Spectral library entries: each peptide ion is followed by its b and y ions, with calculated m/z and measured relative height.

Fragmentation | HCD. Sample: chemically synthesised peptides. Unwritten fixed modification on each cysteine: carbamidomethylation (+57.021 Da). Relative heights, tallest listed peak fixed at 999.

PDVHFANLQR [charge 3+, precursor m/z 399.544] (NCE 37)
{175.119, 999} (y1)
{213.087, 325} (b2)
{303.178, 163} (y2)
{312.155, 182} (b3)
{416.262, 214} (y3)
{449.214, 377} (b4)
{530.305, 483} (y4)
{601.342, 709} (y5)
{748.410, 519} (y6)

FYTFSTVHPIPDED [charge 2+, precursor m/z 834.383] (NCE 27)
{134.045, 50} (y1)
{311.139, 383} (b2)
{412.187, 221} (b3)
{475.167, 999} (y4)
{685.304, 159} (y6)
{822.363, 139} (y7)
{921.431, 75} (y8)
{1022.479, 121} (y9)
{1109.511, 314} (y10)
{1193.599, 405} (b10)
{1256.579, 264} (y11)
{1357.627, 564} (y12)

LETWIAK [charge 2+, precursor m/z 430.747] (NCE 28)
{147.113, 236} (y1)
{218.150, 139} (y2)
{243.134, 999} (b2)
{331.234, 79} (y3)
{517.313, 44} (y4)
{618.361, 585} (y5)
{747.404, 359} (y6)

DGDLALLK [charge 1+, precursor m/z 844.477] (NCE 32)
{147.113, 132} (y1)
{260.197, 218} (y2)
{373.281, 470} (y3)
{444.318, 184} (y4)
{472.204, 941} (b5)
{557.402, 405} (y5)
{585.288, 999} (b6)
{698.372, 375} (b7)
{729.451, 230} (y7)

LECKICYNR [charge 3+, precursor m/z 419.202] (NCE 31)
{175.119, 714} (y1)
{243.134, 180} (b2)
{427.221, 514} (y6++)
{452.225, 342} (y3)
{507.236, 796} (y7++)
{531.260, 179} (b4)
{571.758, 332} (y8++)
{612.256, 999} (y4)
{725.340, 956} (y5)
{853.435, 315} (y6)

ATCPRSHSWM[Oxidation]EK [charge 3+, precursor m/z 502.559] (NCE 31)
{147.113, 338} (y1)
{173.092, 244} (b2)
{276.155, 52} (y2)
{333.123, 34} (b3)
{423.191, 117} (y3)
{449.203, 65} (b8++)
{542.243, 122} (b9++)
{586.277, 88} (b5)
{587.277, 999} (y9++)
{609.270, 84} (y4)
{667.292, 904} (y10++)
{673.309, 47} (b6)
{696.302, 180} (y5)
{717.816, 396} (y11++)
{810.368, 44} (b7)

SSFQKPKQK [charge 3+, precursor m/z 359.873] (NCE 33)
{147.113, 815} (y1)
{175.071, 205} (b2)
{275.171, 210} (y2)
{314.711, 79} (y5++)
{403.266, 149} (y3)
{452.274, 114} (y7++)
{495.790, 76} (y8++)
{500.319, 999} (y4)
{628.414, 374} (y5)
{756.473, 119} (y6)

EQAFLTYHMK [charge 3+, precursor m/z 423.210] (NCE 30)
{147.113, 130} (y1)
{208.110, 20} (y3++)
{258.108, 59} (b2)
{278.153, 193} (y2)
{289.641, 59} (y4++)
{329.146, 51} (b3)
{340.165, 188} (y5++)
{396.707, 217} (y6++)
{415.212, 401} (y3)
{470.241, 69} (y7++)
{476.214, 10} (b4)
{505.760, 12} (y8++)
{578.276, 462} (y4)
{679.323, 999} (y5)
{792.407, 553} (y6)
{939.476, 54} (y7)